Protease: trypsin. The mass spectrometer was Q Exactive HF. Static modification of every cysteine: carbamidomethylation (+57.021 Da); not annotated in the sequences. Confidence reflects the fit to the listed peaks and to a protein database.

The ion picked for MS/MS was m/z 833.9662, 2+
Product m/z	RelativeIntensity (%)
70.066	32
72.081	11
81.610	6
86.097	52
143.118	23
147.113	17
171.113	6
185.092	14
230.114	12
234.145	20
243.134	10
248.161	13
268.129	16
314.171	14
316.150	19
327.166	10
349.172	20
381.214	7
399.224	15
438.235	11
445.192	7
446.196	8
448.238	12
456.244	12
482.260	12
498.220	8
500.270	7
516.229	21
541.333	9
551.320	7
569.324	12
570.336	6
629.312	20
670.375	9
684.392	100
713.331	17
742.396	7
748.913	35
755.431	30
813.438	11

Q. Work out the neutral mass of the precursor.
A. The m/z less the proton mass (1.00728), all multiplied by 2, is 1665.918 Da.

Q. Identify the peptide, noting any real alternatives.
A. GIPSTLTEIAPPEITK
Estimated confidence: 0.99

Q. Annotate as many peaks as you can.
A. 70.066 is imm P; 86.097 is imm L/I; 143.118 is a2; 147.113 is y1; 171.113 is b2; 185.092 is PS internal; 243.134 is EI internal; 248.161 is y2; 314.171 is EIA internal; 399.224 is IPST internal; 438.235 is b5-H2O; 456.244 is b5; 500.270 is PSTLT internal; 541.333 is a6; 551.320 is b6-H2O; 569.324 is b6; 670.375 is b7; 684.392 is y6; 748.913 is y14++; 755.431 is y7
Probably mixed in: SDLEALSIQCVVDSK, 2+, precursor 832.41. Ions: 234.145 is y2; 316.150 is b3; 349.172 is y3; 445.192 is b4; 448.238 is y4; 516.229 is b5; 629.312 is b6